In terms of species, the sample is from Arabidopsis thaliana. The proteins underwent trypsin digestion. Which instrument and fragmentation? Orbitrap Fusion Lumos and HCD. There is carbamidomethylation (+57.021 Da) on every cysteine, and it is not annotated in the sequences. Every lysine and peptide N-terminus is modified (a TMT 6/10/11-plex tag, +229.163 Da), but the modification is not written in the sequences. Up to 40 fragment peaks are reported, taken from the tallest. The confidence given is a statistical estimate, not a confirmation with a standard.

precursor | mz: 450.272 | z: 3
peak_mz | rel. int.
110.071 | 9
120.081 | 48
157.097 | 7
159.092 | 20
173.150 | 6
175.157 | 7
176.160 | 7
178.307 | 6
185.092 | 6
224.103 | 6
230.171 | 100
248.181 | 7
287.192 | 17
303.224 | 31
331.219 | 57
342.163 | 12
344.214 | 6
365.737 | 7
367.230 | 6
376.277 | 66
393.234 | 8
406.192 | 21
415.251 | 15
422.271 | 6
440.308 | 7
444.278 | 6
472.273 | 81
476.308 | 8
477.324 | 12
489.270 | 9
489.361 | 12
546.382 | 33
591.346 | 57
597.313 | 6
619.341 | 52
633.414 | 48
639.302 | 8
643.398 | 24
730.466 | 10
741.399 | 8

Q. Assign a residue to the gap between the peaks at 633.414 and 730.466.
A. Difference 97.052, in line with proline (P) (residue mass 97.053).

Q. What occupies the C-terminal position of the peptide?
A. Lysine, i.e. K.

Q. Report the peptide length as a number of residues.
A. Length: 10 residues.

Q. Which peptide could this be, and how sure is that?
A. GGAGFPSGLK
Reliability: high

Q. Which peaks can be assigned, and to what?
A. {"120.081": "F immonium", "157.097": "int. PS-CO", "185.092": "int. PS", "230.171": "cleaved tag", "287.192": "b1", "344.214": "b2", "365.737": "y5^2", "376.277": "y1", "415.251": "b3", "444.278": "a4", "472.273": "b4", "489.361": "y2", "546.382": "y3", "591.346": "a5", "619.341": "b5", "633.414": "y4", "730.466": "y5"}